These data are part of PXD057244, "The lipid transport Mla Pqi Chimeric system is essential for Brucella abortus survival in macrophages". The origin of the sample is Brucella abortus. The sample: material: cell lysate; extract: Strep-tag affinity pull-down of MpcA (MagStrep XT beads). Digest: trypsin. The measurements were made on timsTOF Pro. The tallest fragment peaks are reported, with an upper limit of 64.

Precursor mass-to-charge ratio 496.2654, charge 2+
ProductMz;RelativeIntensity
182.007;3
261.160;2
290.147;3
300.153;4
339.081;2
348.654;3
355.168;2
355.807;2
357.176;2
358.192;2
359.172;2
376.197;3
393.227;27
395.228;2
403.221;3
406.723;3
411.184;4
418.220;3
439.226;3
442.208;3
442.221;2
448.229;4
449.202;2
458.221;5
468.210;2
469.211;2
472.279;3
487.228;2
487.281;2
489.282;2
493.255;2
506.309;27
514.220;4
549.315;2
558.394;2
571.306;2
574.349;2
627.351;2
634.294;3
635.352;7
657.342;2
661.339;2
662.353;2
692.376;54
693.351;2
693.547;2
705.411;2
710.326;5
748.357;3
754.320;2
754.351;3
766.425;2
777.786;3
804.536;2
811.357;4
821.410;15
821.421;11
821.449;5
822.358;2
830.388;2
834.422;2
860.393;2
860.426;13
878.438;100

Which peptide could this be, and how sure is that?
IGEGEIFAR
How sure: very strong, 99%

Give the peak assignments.
878.438 (y(8)), 692.376 (y(6)), 393.227 (y(3)), 506.309 (y(4)), 860.426 (y(8)-H2O), 821.421 (y(7)), 635.352 (y(5)), 300.153 (b(3)), 376.197 (y(3)-NH3), 468.210 (b(5)-H2O), 261.160 (internal-IF), 357.176 (b(4)), 489.282 (y(4)-NH3)

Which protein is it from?
L-threonine aldolase (BruAb2_0052, Q57A31), residues 321 to 329.